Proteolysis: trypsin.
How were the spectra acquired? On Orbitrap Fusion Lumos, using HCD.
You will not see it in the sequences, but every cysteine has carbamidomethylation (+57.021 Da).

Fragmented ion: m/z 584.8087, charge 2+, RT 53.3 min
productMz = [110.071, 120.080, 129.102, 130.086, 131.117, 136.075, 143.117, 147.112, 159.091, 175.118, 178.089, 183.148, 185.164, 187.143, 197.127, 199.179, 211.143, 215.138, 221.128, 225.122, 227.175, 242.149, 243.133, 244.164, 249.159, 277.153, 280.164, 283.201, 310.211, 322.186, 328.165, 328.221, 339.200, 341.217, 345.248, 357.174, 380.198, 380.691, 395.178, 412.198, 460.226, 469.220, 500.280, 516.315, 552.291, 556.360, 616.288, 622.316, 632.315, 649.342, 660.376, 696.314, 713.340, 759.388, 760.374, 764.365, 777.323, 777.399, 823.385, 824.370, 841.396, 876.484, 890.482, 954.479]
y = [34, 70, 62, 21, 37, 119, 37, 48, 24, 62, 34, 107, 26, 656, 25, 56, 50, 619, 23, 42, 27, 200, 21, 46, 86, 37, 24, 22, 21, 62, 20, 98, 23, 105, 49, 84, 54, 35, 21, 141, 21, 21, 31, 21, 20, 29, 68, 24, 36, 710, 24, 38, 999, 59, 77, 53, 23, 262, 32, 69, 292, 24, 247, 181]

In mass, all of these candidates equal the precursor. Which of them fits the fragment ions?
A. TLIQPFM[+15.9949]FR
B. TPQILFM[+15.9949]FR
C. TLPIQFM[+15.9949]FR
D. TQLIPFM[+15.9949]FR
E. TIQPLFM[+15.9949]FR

The peptide is TLIQPFM[+15.9949]FR (A).

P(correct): 0.99
Interpreted peaks:
- Imm-F, 120.080
- y1, 175.118
- a2, 187.143
- b2-H2O, 197.127
- internal LI-CO, 199.179
- b2, 215.138
- internal LI, 227.175
- internal IQ, 242.149
- b3-H2O, 310.211
- y2, 322.186
- b3, 328.221
- internal IQP, 339.200
- y5++, 357.174
- y3, 469.220
- y4-CH4SO, 552.291
- y4, 616.288
- y5-CH4SO, 649.342
- y5-NH3, 696.314
- y5, 713.340
- y6-CH4SO, 777.399
- y6-NH3, 824.370
- y6, 841.396
- y7-CH4SO, 890.482
- y7, 954.479